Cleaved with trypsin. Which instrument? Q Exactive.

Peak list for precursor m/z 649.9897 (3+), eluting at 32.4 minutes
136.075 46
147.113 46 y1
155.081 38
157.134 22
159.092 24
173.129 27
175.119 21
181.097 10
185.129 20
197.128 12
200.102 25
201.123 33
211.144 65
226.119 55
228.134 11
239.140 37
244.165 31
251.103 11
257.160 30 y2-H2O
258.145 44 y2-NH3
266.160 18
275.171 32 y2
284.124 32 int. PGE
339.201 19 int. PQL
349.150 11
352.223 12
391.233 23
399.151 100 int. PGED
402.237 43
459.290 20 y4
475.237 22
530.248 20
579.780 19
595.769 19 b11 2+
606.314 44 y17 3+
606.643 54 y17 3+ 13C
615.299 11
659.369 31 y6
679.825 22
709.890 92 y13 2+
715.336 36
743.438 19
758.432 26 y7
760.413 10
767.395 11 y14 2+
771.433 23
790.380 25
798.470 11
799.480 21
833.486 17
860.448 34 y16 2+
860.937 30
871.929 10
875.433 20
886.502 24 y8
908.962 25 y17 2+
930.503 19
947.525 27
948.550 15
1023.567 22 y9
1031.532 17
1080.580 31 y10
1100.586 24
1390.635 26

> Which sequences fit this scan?
MPGEDPQLGHQVAEALQK, firm